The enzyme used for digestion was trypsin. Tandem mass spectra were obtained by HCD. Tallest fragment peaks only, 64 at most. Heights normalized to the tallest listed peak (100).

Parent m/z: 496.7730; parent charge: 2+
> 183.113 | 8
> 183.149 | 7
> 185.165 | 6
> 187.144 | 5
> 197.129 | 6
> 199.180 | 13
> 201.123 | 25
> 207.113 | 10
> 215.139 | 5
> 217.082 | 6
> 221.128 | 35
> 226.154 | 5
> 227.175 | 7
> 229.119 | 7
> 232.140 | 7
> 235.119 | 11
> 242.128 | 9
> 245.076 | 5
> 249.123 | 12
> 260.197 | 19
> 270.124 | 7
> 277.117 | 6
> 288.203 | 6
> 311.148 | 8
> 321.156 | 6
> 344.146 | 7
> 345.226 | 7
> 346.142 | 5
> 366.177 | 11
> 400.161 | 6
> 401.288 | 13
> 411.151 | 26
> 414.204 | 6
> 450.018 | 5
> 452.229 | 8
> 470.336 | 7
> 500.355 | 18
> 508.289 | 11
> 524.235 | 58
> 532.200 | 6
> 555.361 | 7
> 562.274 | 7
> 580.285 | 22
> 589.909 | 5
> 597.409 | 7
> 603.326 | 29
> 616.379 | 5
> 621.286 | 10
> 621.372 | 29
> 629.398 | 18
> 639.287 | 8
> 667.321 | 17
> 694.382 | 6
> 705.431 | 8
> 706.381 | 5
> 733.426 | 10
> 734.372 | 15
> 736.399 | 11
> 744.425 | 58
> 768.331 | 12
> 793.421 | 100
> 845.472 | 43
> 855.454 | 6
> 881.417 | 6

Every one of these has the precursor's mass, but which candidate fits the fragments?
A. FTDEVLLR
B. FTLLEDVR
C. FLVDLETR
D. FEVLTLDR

Selected: A, FTDEVLLR. For the b and y ions, the match counts are 7 for A, 3 for B, 1 for C and 2 for D.

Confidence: 99%
What each peak is:
221.128 → a2
249.123 → b2
288.203 → y2
344.146 → internal DEV
346.142 → b3-18
401.288 → y3
500.355 → y4
629.398 → y5
744.425 → y6
845.472 → y7
Probably co-isolated: SIGDIYLGR (2+), giving b2 201.123, y2 232.140, y3 345.226, y4 508.289, y5 621.372, y6 736.399, y7 793.421